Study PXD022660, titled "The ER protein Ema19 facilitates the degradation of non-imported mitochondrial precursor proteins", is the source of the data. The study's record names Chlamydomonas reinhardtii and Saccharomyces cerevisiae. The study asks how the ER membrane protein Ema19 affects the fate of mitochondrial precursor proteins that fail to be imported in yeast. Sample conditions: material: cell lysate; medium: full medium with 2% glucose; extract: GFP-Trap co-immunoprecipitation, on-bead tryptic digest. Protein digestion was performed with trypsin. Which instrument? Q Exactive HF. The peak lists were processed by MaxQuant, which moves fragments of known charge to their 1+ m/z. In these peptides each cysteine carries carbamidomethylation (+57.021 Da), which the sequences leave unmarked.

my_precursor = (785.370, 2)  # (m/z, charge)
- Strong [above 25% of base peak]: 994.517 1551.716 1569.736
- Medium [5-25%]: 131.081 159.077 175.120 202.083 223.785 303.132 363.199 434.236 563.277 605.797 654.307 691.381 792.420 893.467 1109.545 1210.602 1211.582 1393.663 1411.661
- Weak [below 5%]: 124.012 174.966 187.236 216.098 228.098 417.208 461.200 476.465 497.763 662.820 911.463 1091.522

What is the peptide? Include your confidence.
1) SASNTDTTTKEATSR | 0.99

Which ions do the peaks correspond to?
- 1569.736: p
- 994.517: y9
- 1411.661: y13
- 1109.545: y10
- 893.467: y8
- 563.277: y5
- 159.077: b2
- 792.420: y7
- 434.236: y4
- 175.120: y1
- 131.081: a2
- 605.797: y11(2+)
- 1393.663: y13-H2O
- 1210.602: y11
- 654.307: y12-NH3(2+)
- 202.083: SN internal
- 691.381: y6
- 303.132: SNT internal
- 363.199: y3
- 662.820: y12(2+)
- 1091.522: y10-H2O
- 497.763: y9(2+)
- 228.098: b3-H2O
- 461.200: b5
- 216.098: NT internal
- 417.208: y4-NH3

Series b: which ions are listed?
b2 and b5.

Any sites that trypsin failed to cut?
Yes, 1: after K10.